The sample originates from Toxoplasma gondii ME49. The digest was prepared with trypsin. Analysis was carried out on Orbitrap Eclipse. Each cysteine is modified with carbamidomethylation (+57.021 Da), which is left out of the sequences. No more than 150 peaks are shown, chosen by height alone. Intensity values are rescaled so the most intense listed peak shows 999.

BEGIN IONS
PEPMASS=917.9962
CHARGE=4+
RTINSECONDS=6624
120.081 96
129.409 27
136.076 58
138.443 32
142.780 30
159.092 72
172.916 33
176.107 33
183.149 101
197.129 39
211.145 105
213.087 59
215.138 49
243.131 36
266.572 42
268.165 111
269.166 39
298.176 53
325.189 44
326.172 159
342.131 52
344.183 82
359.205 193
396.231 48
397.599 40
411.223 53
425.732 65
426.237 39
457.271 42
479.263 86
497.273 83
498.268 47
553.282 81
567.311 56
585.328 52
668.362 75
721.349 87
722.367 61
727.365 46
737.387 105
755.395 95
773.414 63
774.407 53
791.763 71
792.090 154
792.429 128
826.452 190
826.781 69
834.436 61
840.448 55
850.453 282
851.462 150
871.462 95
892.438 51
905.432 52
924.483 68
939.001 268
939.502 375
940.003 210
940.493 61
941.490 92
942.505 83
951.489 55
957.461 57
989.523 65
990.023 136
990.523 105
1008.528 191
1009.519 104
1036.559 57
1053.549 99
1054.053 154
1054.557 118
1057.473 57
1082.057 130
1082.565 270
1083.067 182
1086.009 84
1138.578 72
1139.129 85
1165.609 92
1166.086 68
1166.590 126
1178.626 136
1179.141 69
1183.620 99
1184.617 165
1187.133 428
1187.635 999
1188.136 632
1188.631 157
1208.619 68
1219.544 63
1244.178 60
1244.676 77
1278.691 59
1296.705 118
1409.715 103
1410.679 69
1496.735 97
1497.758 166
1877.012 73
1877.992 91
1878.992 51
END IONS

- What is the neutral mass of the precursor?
  3667.956 Da, obtained as 4 × (m/z − 1.00728).

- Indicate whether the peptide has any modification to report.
  None.

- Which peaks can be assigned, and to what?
  b2-H2O 213.087
internal PLG 268.165
internal PLG 13C 269.166
internal PSL 298.176
internal PLGG 325.189
b3-H2O 326.172
b3 344.183
y3 359.205
internal PAIE 411.223
y8(2+) 425.732
y8(2+) 13C 426.237
b4 457.271
internal PLGGAT 497.273
y5 553.282
b6-H2O 567.311
b6 585.328
b7-H2O 668.362
b8-H2O 755.395
b8 773.414
y26(3+) 791.763
y26(3+) 13C 792.090
y26(3+) 13C2 792.429
y8 850.453
y8 13C 851.462
y20(2+) 939.001
y20(2+) 13C 939.502
y20(2+) 13C2 940.003
b10 941.490
y9 951.489
y21(2+) 989.523
y21(2+) 13C 990.023
y21(2+) 13C2 990.523
y10 1008.528
b11-H2O 1036.559
y23(2+) 1053.549
y23(2+) 13C 1054.053
y23(2+) 13C2 1054.557
y24(2+) 1082.057
y24(2+) 13C 1082.565
y24(2+) 13C2 1083.067
b12-H2O 1165.609
y26-NH3(2+) 1178.626
b12 1183.620
y26(2+) 1187.133
y26(2+) 13C 1187.635
y26(2+) 13C2 1188.136
y26(2+) 13C3 1188.631
y12 1208.619
b13-H2O 1278.691
b13 1296.705
y15 1409.715
y16 1496.735
y20 1877.012

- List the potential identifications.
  {"ETLLGATSPAIELPLGGATPLGLSGGSSLGTPSLGHPSR": 0.99}

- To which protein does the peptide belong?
  Transmembrane protein (TGME49_241240, S8GFM4), residues 619 to 657.

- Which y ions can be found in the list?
  y3, y5, y8, y9, y10, y12, y15, y16, y20, y21, y23, y24 and y26.

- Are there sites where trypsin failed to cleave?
  None.

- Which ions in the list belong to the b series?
  b3, b4, b6, b8, b10, b12 and b13.